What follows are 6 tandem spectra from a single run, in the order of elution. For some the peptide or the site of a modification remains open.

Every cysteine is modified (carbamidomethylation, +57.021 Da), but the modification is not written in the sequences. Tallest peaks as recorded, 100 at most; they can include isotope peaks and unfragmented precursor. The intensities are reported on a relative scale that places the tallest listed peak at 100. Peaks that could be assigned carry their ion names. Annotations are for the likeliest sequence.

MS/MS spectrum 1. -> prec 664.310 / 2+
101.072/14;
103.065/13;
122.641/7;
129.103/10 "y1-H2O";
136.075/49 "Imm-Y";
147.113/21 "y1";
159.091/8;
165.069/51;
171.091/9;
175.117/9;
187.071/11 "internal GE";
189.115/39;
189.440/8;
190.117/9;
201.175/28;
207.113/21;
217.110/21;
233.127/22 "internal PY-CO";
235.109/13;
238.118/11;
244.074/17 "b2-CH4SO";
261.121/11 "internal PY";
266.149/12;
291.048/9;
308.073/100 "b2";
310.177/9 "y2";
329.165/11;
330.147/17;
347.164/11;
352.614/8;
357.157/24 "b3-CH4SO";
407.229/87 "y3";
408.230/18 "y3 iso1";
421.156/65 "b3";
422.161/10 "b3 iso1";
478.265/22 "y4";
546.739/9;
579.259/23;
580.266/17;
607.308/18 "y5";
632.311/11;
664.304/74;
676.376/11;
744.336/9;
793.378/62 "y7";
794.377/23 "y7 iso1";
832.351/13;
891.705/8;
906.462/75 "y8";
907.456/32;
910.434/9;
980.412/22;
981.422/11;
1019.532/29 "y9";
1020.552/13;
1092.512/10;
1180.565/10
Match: M[+15.9949]CILGEEAPYK at M+1
How sure: very strong
Not ruled out: none

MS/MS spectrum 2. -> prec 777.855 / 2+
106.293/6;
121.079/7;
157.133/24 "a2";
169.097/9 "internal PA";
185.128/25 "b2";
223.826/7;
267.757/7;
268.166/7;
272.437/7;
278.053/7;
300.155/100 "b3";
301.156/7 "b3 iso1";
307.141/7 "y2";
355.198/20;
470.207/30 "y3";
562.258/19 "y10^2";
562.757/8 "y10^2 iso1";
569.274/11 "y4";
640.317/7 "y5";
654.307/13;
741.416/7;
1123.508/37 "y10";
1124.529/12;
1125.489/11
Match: LADMPADEAAVYCK at M+1
How sure: very strong
Not ruled out: none

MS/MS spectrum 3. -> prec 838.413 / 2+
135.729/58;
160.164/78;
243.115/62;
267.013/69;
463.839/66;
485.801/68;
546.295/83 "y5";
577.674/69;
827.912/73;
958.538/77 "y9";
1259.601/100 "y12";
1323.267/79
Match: GMVQDGEEVALVQSGR at M+1
How sure: very weak
Not ruled out: none

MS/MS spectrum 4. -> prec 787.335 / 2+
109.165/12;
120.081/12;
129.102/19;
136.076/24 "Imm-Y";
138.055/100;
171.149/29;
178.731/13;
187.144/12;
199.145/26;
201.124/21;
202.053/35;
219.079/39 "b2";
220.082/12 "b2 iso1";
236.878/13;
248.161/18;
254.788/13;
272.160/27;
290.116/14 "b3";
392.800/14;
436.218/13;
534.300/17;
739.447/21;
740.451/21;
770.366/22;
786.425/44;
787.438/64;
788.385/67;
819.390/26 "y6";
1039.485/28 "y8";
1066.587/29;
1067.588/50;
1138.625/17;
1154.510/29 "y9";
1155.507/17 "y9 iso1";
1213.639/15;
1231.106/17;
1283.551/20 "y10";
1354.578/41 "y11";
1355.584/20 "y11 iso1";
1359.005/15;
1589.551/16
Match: AM[+15.9949]AEDGYSWWANR at M+1
How sure: strong
Not ruled out: none

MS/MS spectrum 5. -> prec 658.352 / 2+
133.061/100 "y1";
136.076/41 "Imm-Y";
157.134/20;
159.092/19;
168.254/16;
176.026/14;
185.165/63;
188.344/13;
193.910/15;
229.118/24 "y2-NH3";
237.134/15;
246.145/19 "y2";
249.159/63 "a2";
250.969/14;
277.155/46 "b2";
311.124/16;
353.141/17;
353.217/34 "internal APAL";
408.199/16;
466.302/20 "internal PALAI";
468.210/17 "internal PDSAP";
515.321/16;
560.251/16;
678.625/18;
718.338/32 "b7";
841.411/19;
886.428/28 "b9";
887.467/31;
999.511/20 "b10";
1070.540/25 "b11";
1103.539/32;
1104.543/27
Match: LYAPDSAPALAIN
How sure: weak
Not ruled out: LYAPDSAPALALN (weak)

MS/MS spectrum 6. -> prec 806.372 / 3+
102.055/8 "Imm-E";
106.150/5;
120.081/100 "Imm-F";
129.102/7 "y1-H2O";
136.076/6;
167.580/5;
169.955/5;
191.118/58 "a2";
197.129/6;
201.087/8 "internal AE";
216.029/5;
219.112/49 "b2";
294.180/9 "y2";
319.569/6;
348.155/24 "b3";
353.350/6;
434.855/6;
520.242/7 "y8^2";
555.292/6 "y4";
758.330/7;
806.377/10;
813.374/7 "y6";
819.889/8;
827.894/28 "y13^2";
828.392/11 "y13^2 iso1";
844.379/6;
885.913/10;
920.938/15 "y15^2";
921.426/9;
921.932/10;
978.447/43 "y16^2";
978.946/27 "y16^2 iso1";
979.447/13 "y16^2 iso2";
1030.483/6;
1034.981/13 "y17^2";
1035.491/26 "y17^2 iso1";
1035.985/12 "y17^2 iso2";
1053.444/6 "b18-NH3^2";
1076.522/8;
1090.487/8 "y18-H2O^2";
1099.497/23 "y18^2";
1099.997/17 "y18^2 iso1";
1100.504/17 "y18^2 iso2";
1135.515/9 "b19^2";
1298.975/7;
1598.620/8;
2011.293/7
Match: FAELDADQRPFSPEEENFFK at M+1
How sure: very strong
Not ruled out: none

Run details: Sampled organism(s): Physcomitrium patens. Experimental condition: material: protonema; treatment: high light; time: 1 h; mixed genotypes: wild type background (plastid roGFP2 sensor line) and gr1 knockout. Peptides were generated by digestion with trypsin. Fragmentation: HCD; instrument: Q Exactive.